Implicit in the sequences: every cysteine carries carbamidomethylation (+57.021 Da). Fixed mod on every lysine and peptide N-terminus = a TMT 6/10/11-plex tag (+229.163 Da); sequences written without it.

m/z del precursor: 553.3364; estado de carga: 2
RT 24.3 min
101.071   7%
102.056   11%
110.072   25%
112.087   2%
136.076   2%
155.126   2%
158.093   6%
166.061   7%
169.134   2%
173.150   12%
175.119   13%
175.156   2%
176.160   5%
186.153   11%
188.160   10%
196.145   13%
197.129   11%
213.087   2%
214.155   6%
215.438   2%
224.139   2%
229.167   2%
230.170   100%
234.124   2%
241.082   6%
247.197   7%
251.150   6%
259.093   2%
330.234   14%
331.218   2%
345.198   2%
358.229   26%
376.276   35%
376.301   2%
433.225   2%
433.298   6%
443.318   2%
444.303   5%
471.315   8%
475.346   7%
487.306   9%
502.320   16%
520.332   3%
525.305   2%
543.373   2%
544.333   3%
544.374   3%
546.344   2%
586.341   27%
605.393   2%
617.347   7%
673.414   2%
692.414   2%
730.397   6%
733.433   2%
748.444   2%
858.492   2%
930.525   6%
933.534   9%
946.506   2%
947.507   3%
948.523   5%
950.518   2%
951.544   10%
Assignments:
* 376.276 = y1
* 433.298 = y2
* 520.332 = y3
* 748.444 = y5
* 358.229 = b2
* 471.315 = b3
* 586.341 = b4
* 730.397 = b6
* 502.320 = y3-H2O
* 617.347 = y4-H2O
* 330.234 = a2
* 443.318 = a3
* 544.333 = parent-H2O++
* 230.170 = whole tag
Candidate sequences:
* GALDSGK (90%)
PTMs: only the fixed ones | Chemical formula: C42[13C]8H86N10[15N]2O15 | Monoisotopic mass: 1104.6545 Da | Error: +3.4 ppm | Explained intensity: 49% | Protein match: BCL-6 corepressor-like protein 1 (Bcorl1, A2AQH4) | Residues: 1165-1171 | Organism: Mus musculus

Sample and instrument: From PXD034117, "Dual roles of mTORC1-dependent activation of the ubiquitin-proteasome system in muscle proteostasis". Sampled organism(s): Mus musculus. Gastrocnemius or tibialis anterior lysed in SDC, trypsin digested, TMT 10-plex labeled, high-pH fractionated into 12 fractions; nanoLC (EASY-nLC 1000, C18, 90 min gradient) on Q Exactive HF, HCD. Recorded for this sample: material: skeletal muscle. The peptides come from proteins digested with trypsin. The peptides were measured on Q Exactive HF.